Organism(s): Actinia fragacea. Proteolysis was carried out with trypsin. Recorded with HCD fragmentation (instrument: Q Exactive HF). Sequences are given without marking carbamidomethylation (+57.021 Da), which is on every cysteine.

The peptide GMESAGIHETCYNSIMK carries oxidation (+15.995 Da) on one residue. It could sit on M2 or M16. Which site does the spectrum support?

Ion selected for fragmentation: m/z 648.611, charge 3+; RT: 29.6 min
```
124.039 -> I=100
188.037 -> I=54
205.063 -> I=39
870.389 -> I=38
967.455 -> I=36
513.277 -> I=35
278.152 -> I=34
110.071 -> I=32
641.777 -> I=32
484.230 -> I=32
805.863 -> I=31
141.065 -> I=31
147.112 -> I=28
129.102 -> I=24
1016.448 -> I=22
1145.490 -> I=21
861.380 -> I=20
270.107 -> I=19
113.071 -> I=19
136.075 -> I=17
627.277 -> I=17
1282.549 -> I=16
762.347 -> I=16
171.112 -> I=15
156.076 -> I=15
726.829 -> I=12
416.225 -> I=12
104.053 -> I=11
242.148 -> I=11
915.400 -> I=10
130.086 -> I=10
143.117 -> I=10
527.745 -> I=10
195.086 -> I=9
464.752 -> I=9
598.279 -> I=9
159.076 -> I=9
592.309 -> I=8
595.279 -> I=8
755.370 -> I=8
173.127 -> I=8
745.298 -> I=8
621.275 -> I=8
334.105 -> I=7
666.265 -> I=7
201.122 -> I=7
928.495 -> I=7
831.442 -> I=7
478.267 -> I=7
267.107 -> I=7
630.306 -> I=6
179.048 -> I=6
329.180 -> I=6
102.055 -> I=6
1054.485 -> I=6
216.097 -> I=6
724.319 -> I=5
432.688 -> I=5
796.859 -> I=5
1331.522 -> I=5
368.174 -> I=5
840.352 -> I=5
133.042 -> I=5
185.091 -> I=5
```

Putting the modification on M2 matches b2 at 205.063, y2 at 278.152 and y15^2+ at 870.389; putting it on M16 does not. Modified at M2: GM[Oxidation]ESAGIHETCYNSIMK.

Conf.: very high
Ions assigned: Imm-E 102.055 | Imm-M 104.053 | Imm-H 110.071 | y1-H2O 129.102 | y1-NH3 130.086 | Imm-C(cam) 133.042 | Imm-Y 136.075 | b2-CH4SO 141.065 | GI-CO internal 143.117 | y1 147.112 | SA internal 159.076 | GI internal 171.112 | SI-CO internal 173.127 | SI internal 201.122 | b2 205.063 | SAG internal 216.097 | AGI internal 242.148 | HE internal 267.107 | b3-CH4SO 270.107 | y2 278.152 | SAGI internal 329.180 | b3 334.105 | y4 478.267 | y5 592.309 | b7-CH4SO 598.279 | precursor-CH4SO^3+ 627.277 | y10^2+ 641.777 | y12^2+ 726.829 | y6 755.370 | y13^2+ 762.347 | y14-H2O^2+ 796.859 | y14^2+ 805.863 | y15-H2O^2+ 861.380 | y15^2+ 870.389 | y7 915.400 | y8 1016.448 | y9 1145.490 | y10 1282.549